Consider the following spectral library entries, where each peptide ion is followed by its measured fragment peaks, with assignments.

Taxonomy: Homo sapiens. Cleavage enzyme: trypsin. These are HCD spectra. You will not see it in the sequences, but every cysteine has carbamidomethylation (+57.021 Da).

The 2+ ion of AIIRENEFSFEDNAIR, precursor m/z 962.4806
110.0716/130
112.0871/71 imm. R-NH3
115.0867/99
116.0709/82
120.0808/206 imm. F
129.1021/249
136.0755/98
138.0547/61
140.1067/51
147.1126/69
156.1131/51
157.1084/55 y_1-H2O
157.1333/416 a_2
158.0923/125 y_1-NH3
175.1188/702 y_1
185.1281/263 b_2
227.1024/58
228.1707/57
253.1654/148
271.1761/127 y_2-NH3
288.2020/73 y_2
299.1705/52 internal NAI
325.1861/235
353.1811/211
359.2412/69 y_3
424.2560/84
452.2513/206
454.3105/114 b_4
456.2563/111 y_4-NH3
473.2826/1000 y_4
523.2852/124
555.3618/59 a_5
556.3795/70
583.3586/52 b_5
588.3099/232 y_5
643.4073/52
673.3416/53
697.4017/77 b_6
705.8410/69
717.3456/76 y_6
798.4511/114 a_7
805.3691/58 y_13-NH3²⁺
819.3857/51
826.4432/224 b_7
864.4312/68 y_7
951.4506/183 y_8
953.4727/102 parent-H2O²⁺
953.9739/223 parent-NH3²⁺
973.5153/86 b_8
1043.5270/51 b_9-NH3
1060.5321/92 b_9
1098.5212/234 y_9
1207.6064/80 b_10
1227.5638/53 y_10
1308.6506/62 a_11
1336.6528/96 b_11
1341.6115/123 y_11
1451.6812/410 b_12
1453.6576/185
1470.6439/136 y_12
1609.7358/80 y_13-NH3
1636.7562/62 b_14
1721.8215/70 y_14-H2O
1749.8234/53 b_15
How sure: 99%

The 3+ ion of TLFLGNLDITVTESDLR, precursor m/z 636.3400
101.0715/110
107.0859/86
109.1013/128
110.0717/183
120.0810/562 imm. F
121.1014/88
123.1172/96
125.0962/89
129.1025/413
130.0652/89
130.0865/86
133.1010/86
135.0801/99
136.0624/134
136.0755/256
140.1432/117
143.1181/97
147.1136/107
149.0961/114
153.0912/128
154.1226/179
155.1065/112
156.1020/148
157.1334/261
158.1178/230
163.0753/113
170.1174/345
171.1489/408
172.1330/213
173.1292/146
175.1197/305 y_1
180.1020/96
183.1490/131
184.1334/87
185.1650/147
187.1444/496 a_2
188.1279/96
189.1638/90
201.1239/139
215.1390/276 b_2
224.2010/92
233.1655/135
242.2107/104
275.2007/89
277.2151/255
288.2026/501 y_2
292.2255/189
294.2429/342
307.2386/112
308.2306/90
310.2489/362
324.2642/1000
352.2461/106
362.2056/98 b_3
377.2026/97
449.3452/143
490.2628/105 y_4
600.4603/153
601.4696/154
617.5005/655
618.4837/468
720.3504/331 y_6
819.4159/130 y_7
920.4620/132 y_8
How sure: 99%

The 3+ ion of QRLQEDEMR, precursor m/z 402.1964
101.0713/218 a_1
102.0554/457 imm. E
104.0533/183 imm. M
110.0717/113
112.0872/106 imm. R-NH3
115.0870/63
116.0707/74
129.1023/109
130.0498/100
133.1275/163
137.1166/174
158.0925/177 y_1-NH3
175.1190/678 y_1
195.0758/119
222.1753/66
226.1650/96
227.0672/80 internal ED-H2O
227.1023/79
240.1457/105
240.6557/139
241.0813/164
245.0768/98 internal ED
254.6534/74 b_4-H2O²⁺
267.1093/79
268.1401/731 b_2-NH3
271.1762/71
285.1670/210 b_2
289.1323/119 y_2-NH3
298.1405/62
306.1592/1000 y_2
347.2232/69
353.2298/216
376.6867/98 b_6-H2O²⁺
381.2244/502 b_3-NH3
390.1914/82
390.5188/181
395.1623/78 y_6-H2O²⁺
396.1932/245 parent-H2O³⁺
398.2508/439 b_3
415.2784/89
417.1907/274 y_3-H2O
435.2016/627 y_3
448.2685/94
452.2610/96
481.2883/128
509.2838/382 b_4-NH3
526.3092/245 b_4
532.2181/65 y_4-H2O
538.7618/130 y_8²⁺
550.2296/656 y_4
560.2147/60
585.2696/68
585.7631/155
594.2772/452
621.2965/103
624.2634/127
638.3277/85 b_5-NH3
661.2588/181 y_5-H2O
679.2701/439 y_5
713.3458/66
718.3137/93
753.3577/143 b_6-NH3
790.3070/102 y_6-NH3
882.3903/63 b_7-NH3
How sure: 99%

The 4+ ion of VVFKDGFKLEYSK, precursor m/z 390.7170
120.0812/221 imm. F
129.1025/327 y_1-H2O
130.0865/38 y_1-NH3
136.0761/15 imm. Y
147.1135/47 y_1
149.0236/1000
167.0341/211
171.1495/112 a_2
199.1447/14 b_2
216.1355/23 y_2-H2O
219.1497/84
231.1495/12
234.1450/69 y_2
251.0469/13
276.1707/38 internal FK
276.7272/14
284.0100/13
397.2090/64 y_3
399.8761/15
448.2198/10 internal FKDG
454.5771/70 y_11³⁺
472.2880/16
486.2629/37 y_8²⁺
487.5978/39 y_12³⁺
508.2393/22 y_4-H2O
526.2505/44 y_4
534.7725/13 y_9-H2O²⁺
543.7758/91 y_9²⁺
576.3157/13
598.8198/28 y_10-H2O²⁺
607.8240/98 y_10²⁺
639.3386/89 y_5
681.3596/82 y_11²⁺
690.3464/12
723.3898/24
767.4279/33 y_6
971.5203/33 y_8
1086.5496/46 y_9
How sure: 99%